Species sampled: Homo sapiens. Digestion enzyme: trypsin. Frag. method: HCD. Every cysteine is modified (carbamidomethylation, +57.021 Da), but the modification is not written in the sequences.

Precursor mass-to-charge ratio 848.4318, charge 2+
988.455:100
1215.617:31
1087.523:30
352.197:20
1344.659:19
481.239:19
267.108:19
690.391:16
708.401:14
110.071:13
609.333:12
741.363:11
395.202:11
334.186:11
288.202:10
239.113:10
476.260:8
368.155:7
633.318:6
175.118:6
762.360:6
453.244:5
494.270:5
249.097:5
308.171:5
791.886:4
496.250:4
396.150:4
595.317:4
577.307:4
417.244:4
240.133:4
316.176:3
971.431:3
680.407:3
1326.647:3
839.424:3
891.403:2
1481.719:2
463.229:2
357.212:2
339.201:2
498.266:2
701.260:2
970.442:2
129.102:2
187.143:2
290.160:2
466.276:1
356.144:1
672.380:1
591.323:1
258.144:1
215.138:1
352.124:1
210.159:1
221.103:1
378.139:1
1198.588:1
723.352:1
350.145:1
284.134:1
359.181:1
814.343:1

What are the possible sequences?
- ITHEKVPEESEELR (very strong, 99%)

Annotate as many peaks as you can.
m/z 988.455: y_8
m/z 1215.617: y_10
m/z 1087.523: y_9
m/z 352.197: b_3
m/z 1344.659: y_11
m/z 481.239: b_4
m/z 267.108: int. HE
m/z 690.391: b_6-H2O
m/z 708.401: b_6
m/z 110.071: immonium H
m/z 609.333: b_5
m/z 741.363: y_12 2+
m/z 395.202: int. HEK
m/z 334.186: b_3-H2O
m/z 288.202: y_2
m/z 239.113: int. TH
m/z 368.155: int. THE
m/z 633.318: y_5
m/z 175.118: y_1
m/z 762.360: y_6
m/z 453.244: a_4
m/z 494.270: int. HEKV
m/z 249.097: int. HE-H2O
m/z 791.886: y_13 2+
m/z 496.250: int. THEK
m/z 417.244: y_3
m/z 240.133: int. EK-H2O
m/z 971.431: y_8-NH3
m/z 680.407: a_6
m/z 1326.647: y_11-H2O
m/z 839.424: parent-H2O 2+
m/z 891.403: y_7
m/z 1481.719: y_12
m/z 463.229: b_4-H2O
m/z 357.212: int. EKV
m/z 339.201: int. EKV-H2O
m/z 701.260: int. PEESEE
m/z 970.442: y_8-H2O
m/z 187.143: a_2
m/z 356.144: int. PEE
m/z 591.323: b_5-H2O
m/z 258.144: int. EK
m/z 215.138: b_2
m/z 221.103: int. TH-H2O
m/z 1198.588: y_10-NH3
m/z 350.145: int. THE-H2O

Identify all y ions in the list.
y1, y2, y3, y5, y6, y7, y8, y9, y10, y11, y12 and y13.

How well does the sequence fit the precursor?
The theoretical value, m/z 848.4310, yields a relative error of +0.9 ppm.

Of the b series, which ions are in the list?
b2, b3, b4, b5 and b6.